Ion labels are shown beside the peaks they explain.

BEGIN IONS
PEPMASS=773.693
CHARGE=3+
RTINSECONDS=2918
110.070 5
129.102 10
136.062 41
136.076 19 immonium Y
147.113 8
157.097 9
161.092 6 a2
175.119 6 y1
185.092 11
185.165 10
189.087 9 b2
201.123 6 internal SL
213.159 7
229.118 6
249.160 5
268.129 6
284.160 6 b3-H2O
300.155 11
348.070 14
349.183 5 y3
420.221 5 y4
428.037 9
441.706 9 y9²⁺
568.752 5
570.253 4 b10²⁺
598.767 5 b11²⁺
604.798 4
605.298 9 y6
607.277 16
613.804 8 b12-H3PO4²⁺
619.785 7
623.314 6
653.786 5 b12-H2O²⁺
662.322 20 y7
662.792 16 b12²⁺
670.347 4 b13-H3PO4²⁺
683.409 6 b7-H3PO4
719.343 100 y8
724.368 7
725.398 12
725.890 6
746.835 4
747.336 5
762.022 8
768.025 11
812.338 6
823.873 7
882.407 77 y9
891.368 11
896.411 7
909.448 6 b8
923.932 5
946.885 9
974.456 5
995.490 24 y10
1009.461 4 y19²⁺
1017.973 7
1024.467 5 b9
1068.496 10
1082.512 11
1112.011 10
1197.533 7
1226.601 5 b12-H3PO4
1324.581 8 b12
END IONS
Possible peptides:
* TSLGKT(ph)IQDDGQLYGGGQASSR (0.90)
Modifications: phosphorylation on T6 | Elemental formula: C92H152N29O39P | Monoisotopic mass: 2318.0540 Da | Bonds covered: 14 of 21 | Protein: UDP-2,3-diacetamido-2,3-dideoxy-D-glucuronate 2-epimerase (wbpI, G3XD61) | Residues: 325-346

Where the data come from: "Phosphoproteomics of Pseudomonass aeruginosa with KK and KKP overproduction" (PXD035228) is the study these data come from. The sample was obtained from Pseudomonas aeruginosa PAO1. Recorded for this sample: strain: PAO1; genotype: overexpression of pfkA-pfkB-pfpC (KKP) from pHERD20T; treatment: L-arabinose induction; medium: LB with ampicillin. Enzymatic digestion was performed using trypsin. Instrument: Q Exactive HF, HCD.